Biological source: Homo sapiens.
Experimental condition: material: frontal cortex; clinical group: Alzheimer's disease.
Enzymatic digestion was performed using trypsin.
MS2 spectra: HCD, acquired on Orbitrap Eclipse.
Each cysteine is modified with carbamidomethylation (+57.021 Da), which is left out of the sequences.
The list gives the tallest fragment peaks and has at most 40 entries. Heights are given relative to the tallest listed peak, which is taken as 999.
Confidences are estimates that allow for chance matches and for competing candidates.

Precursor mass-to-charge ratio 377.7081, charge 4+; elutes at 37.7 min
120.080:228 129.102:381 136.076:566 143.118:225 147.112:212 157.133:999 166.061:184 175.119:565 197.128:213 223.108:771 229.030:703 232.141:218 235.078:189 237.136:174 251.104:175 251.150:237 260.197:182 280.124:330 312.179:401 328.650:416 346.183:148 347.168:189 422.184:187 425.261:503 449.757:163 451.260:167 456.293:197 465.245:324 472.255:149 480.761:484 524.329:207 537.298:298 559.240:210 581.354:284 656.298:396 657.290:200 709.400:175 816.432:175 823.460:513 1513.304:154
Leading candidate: ALSYLHNQGVIHR - 0.99
Modifications: none | Precursor mass error: -1.5 ppm | Backbone bonds with an ion: 9 of 12 | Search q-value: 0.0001
Fragment matches:
136.076,Y immonium
157.133,a2
175.119,y1
223.108,int. SY-CO
251.104,int. SY
251.150,int. LH
312.179,y2
425.261,y3
472.255,y8-NH3^2+
480.761,y8^2+
524.329,y4
537.298,y9^2+
581.354,y5
709.400,y6
823.460,y7